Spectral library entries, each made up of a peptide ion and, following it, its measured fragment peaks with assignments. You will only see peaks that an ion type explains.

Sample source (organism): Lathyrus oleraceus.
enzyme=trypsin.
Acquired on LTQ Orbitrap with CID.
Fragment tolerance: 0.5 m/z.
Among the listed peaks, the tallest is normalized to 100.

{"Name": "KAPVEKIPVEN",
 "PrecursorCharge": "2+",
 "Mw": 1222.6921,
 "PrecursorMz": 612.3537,
 "mz": [200.2, 244.2, 262.1, 441.2, 458.2, 459.2, 513.0, 525.4, 546.5, 548.3, 571.2, 603.8, 653.4, 699.3, 748.4, 766.5, 767.5, 828.4, 829.4, 927.5, 962.6, 1006.5, 1007.5, 1008.5, 1024.5, 1025.5, 1078.5, 1095.5, 1096.5],
 "intensity": [5, 7, 8, 8, 33, 5, 100, 6, 36, 36, 9, 59, 6, 8, 14, 25, 10, 18, 6, 5, 9, 8, 10, 4, 50, 23, 4, 13, 8],
 "ann": ["b2", "y2-H2O", "y2", "y4-NH3", "y4", "y4 isotope", "y9++", "b5", "b10++", "y10++", "y5", "parent-H2O++", "b6", "y6", "b7-H2O", "b7", "b7 isotope", "y7", "y7 isotope", "y8", "b9", "y9-H2O", "y9-NH3", "y9-NH3 isotope", "y9", "y9 isotope", "y10-NH3", "y10", "y10 isotope"]}
P(correct): 0.99

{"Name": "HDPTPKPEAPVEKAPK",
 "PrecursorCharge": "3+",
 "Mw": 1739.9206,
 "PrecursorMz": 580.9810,
 "mz": [244.3, 253.1, 298.2, 315.2, 420.3, 433.2, 451.3, 452.3, 487.5, 533.3, 572.4, 646.2, 676.4, 677.4, 714.1, 736.2, 740.7, 745.2, 749.7, 768.4, 769.5, 802.7, 839.5, 840.5, 1065.6, 1066.6],
 "intensity": [3, 38, 2, 2, 3, 3, 7, 2, 4, 20, 6, 12, 7, 2, 5, 95, 8, 100, 11, 10, 4, 18, 5, 2, 10, 4],
 "ann": ["y2", "b2", "y3-NH3", "y3", "y8++", "b4-H2O", "b4", "b4 isotope", "b9++", "y10++", "y5", "y12++", "b6", "b6 isotope", "b13++", "y14-H2O++", "b14-H2O++", "y14++", "b14++", "y7", "y7 isotope", "y15++", "y8", "y8 isotope", "y10", "y10 isotope"]}
P(correct): 0.99

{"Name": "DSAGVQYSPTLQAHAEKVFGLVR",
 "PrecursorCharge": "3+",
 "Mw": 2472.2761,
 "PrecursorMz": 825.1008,
 "mz": [331.1, 412.2, 430.2, 540.3, 558.3, 703.4, 704.3, 721.3, 722.4, 758.1, 790.3, 808.4, 877.3, 958.8, 1022.8, 1072.3, 1100.9],
 "intensity": [4, 5, 9, 3, 3, 4, 2, 6, 2, 19, 4, 4, 71, 98, 100, 10, 18],
 "ann": ["b4", "b5-H2O", "b5", "b6-H2O", "b6", "b7-H2O", "b7-H2O isotope", "b7", "b7 isotope", "y21+++", "b8-H2O", "b8", "y16++", "y17++", "y18++", "y19++", "y20++ or b21++"]}
P(correct): 0.99

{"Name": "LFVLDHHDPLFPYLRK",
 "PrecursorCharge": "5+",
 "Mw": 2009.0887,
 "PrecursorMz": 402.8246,
 "mz": [233.1, 261.1, 326.7, 338.9, 345.4, 412.5, 416.3, 475.4, 489.4, 513.6, 517.6, 538.0, 551.3, 579.5, 594.5, 676.5, 677.6],
 "intensity": [12, 7, 42, 36, 14, 23, 3, 100, 6, 12, 60, 17, 34, 3, 28, 4, 2],
 "ann": ["a2", "b2", "b8+++", "y5++", "y8+++", "y6++", "y3", "y11+++", "b8++", "y12+++", "y8++", "b9++", "y13+++", "y4", "b10++", "y5", "y5 isotope"]}
P(correct): 0.99

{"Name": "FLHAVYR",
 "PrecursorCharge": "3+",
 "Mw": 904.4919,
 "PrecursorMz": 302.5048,
 "mz": [120.0, 233.1, 254.7, 284.8, 323.3, 338.2, 379.9, 398.2, 399.3, 437.2, 438.3, 508.3, 509.3],
 "intensity": [21, 4, 3, 4, 27, 26, 100, 7, 2, 5, 2, 11, 3],
 "ann": ["imm(F)", "a2", "y4++", "b5++", "y5++", "y2", "y6++", "b3", "b3 isotope", "y3", "y3 isotope", "y4", "y4 isotope"]}
P(correct): 0.99

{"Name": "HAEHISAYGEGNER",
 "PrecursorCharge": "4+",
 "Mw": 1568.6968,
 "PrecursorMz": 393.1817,
 "mz": [136.0, 175.1, 238.2, 304.1, 364.9, 366.0, 373.8, 418.2, 419.3, 455.4, 475.2, 483.8, 548.4, 576.9, 643.3, 746.4],
 "intensity": [4, 3, 30, 24, 13, 67, 31, 21, 7, 100, 64, 53, 85, 7, 3, 3],
 "ann": ["imm(Y)", "y1", "b4++ or y4++", "y2", "b7-H2O++", "b10+++", "b7++", "y3", "y3 isotope", "b8++", "y4 or b4", "b9++", "y10++ or b10++", "b11++", "y6-H2O", "b7"]}
P(correct): 0.99